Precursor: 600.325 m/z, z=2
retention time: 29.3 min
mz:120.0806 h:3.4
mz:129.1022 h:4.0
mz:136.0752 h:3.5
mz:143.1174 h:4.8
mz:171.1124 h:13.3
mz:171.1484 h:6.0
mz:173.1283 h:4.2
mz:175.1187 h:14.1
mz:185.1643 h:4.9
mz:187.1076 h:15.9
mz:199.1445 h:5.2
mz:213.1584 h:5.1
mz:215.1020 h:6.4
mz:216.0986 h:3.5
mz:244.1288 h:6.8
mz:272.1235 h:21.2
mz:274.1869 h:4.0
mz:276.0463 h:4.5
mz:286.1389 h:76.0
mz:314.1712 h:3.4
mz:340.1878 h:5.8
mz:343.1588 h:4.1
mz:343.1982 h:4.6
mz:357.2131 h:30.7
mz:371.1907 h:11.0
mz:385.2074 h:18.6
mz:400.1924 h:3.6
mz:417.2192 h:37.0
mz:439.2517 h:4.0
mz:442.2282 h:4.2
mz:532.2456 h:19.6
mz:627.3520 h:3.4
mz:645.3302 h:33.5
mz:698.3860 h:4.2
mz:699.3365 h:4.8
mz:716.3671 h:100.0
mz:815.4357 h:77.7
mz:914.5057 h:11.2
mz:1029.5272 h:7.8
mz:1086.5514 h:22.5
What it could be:
1. IGDVVALDNQR (prob. 99%)
Monoisotopic mass: 1198.6306 Da
Bonds covered: 9 of 10
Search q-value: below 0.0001
Residues the ladder does not order: N9-Q10
Assignments:
ion	m/z
a2+	143.1174
b2+	171.1124
internal-VV-CO	171.1484
y1+	175.1187
internal-DV-CO	187.1076
internal-VV	199.1445
internal-DV	215.1020
internal-GDV	272.1235
b3+	286.1389
internal-DVV	314.1712
internal-LDN	343.1588
a4+	357.2131
internal-GDVV	371.1907
b4+	385.2074
y3-NH3+	400.1924
y3+	417.2192
y4+	532.2456
y5+	645.3302
y6-NH3+	699.3365
y6+	716.3671
y7+	815.4357
y8+	914.5057
y9+	1029.5272
y10+	1086.5514

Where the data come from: Digest: trypsin. Which instrument and fragmentation? Q Exactive and HCD.